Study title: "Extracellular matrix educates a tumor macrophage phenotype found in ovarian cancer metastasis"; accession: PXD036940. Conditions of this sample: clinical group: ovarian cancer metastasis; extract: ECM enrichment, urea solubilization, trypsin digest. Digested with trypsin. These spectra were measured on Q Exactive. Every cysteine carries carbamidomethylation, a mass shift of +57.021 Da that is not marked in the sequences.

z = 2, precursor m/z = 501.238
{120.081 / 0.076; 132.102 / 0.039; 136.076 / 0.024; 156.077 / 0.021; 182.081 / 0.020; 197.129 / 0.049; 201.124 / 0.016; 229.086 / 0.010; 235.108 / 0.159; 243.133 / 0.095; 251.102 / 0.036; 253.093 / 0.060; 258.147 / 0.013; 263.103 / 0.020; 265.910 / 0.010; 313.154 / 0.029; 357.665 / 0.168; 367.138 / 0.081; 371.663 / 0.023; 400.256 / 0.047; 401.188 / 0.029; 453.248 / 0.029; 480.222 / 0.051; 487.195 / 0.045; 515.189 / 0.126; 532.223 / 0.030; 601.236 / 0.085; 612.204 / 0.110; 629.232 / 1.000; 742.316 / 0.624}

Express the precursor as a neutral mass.
M = (m/z − 1.00728) × 2 = 1000.461 Da.

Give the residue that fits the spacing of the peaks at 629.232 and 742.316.
Observed 113.084, residue mass 113.084, matched to leucine or isoleucine (L/I).

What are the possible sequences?
DFDHNLQL (confidence 98%)

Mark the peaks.
mz,ion
629.232,b5+
742.316,b6+
235.108,a2+
515.189,b4+
612.204,b5-NH3+
243.133,y2-NH3+
601.236,a5+
367.138,internal-DHN
120.081,imm F
253.093,internal-DH
480.222,internal-DHNL
487.195,a4+
132.102,y1+
371.663,b6++
263.103,b2+

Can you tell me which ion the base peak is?
The annotation at m/z 629.232 is b5+, which stands for the first 5 residues (DFDHN), charge 1+.

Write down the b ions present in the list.
b2, b4, b5 and b6.